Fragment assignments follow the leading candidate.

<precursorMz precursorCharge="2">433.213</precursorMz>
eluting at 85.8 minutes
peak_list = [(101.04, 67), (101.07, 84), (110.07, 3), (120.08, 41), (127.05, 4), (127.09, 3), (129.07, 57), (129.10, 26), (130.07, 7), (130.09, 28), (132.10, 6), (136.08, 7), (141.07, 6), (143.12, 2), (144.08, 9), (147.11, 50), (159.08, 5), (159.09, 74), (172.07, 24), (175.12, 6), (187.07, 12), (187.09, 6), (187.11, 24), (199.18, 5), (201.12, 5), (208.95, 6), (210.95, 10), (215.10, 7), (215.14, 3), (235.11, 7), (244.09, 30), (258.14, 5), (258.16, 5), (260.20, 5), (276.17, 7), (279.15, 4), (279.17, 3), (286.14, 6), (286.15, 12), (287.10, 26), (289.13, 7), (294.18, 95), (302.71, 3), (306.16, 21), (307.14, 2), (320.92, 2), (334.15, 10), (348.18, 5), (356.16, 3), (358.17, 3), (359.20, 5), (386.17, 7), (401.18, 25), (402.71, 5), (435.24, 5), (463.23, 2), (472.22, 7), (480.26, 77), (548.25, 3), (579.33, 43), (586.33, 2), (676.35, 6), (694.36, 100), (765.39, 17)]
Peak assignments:
101.04,b1
120.08,Imm-F
129.10,y1-H2O
130.09,y1-NH3
144.08,a2
147.11,y1
159.08,int AD-CO
159.09,Imm-W
172.07,b2
187.07,int AD
187.11,int DV-CO
215.10,int DV
258.16,int VW-CO
276.17,y2-H2O
286.14,int ADV
286.15,int VW
287.10,b3
294.18,y2
306.16,int WF-CO
334.15,int WF
358.17,a4
386.17,b4
401.18,int DVW
463.23,y3-NH3
472.22,int ADVW
480.26,y3
548.25,int DVWF
579.33,y4
676.35,y5-H2O
694.36,y5
765.39,y6
Top hit: (carb)-GADVWFK
Confidence: almost certain
Modifications: carbamylation on the N-terminus; Theoretical neutral mass: 864.4130 Da; Cleavages seen: 6 of 6; From protein: Protein S100-A8 (S100A8, P05109); Location: 50-56; Neutral mass: 864.411 Da; Order not shown by the fragments: none

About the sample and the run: The sample under study is from Homo sapiens. Recorded for this sample: material: saliva; clinical group: healthy; fraction: 7. Peptides were produced with trypsin as the protease. Which fragmentation method? HCD.